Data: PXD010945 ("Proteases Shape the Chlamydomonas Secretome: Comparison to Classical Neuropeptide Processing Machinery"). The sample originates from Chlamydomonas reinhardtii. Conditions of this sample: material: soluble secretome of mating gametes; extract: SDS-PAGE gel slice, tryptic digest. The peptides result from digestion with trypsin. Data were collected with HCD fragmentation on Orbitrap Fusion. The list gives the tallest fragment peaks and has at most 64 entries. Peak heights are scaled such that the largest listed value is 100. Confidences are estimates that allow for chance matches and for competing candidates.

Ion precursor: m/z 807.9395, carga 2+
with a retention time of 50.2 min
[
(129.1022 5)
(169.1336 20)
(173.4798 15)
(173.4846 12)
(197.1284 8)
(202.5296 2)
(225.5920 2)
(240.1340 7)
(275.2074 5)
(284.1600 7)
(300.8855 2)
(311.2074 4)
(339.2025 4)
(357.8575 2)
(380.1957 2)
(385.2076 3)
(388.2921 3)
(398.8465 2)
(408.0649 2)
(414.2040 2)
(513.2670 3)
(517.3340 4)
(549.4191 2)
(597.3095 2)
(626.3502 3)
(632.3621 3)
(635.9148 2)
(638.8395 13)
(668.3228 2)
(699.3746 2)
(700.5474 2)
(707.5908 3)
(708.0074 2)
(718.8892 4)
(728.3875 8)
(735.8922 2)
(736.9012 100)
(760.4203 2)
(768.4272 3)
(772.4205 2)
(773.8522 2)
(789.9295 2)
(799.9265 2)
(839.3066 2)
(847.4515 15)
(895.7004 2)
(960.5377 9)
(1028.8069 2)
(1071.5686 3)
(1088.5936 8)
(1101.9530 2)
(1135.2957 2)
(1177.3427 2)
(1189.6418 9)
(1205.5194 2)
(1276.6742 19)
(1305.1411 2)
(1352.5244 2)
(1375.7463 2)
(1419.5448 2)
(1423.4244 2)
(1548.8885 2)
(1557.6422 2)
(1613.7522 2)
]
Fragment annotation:
| m/z | ion |
|---|---|
| 275.2074 | y2 |
| 388.2921 | y3 |
| 517.3340 | y4 |
| 632.3621 | y5 |
| 760.4203 | y6 |
| 847.4515 | y7 |
| 960.5377 | y8 |
| 1088.5936 | y9 |
| 1189.6418 | y10 |
| 1276.6742 | y11 |
| 638.8395 | y11++ |
| 1375.7463 | y12 |
| 736.9012 | y13++ |
| 772.4205 | y14++ |
| 240.1340 | b3 |
| 339.2025 | b4 |
| 768.4272 | b8 |
| 129.1022 | y1-H2O |
| 1071.5686 | y9-NH3 |
| 728.3875 | y13-NH3++ |
| 311.2074 | a4 |
| 169.1336 | internal PV-CO |
| 197.1284 | internal PV |
| 284.1600 | internal PVS |
| 385.2076 | internal PVST |
| 513.2670 | internal PVSTQ |
| 626.3502 | internal PVSTQL |
ID: AAPVSTQLSQDELKK
Estimated confidence: 0.99
Other candidates: none
Mods: none; Elemental formula: C69H119N19O25; Intensity explained: 72%; Source protein: ribose-5-phosphate isomerase (CHLRE_03g187450v5, A8IRQ1); Residues: 24-38; Species: Chlamydomonas reinhardtii; Order taken from the database: none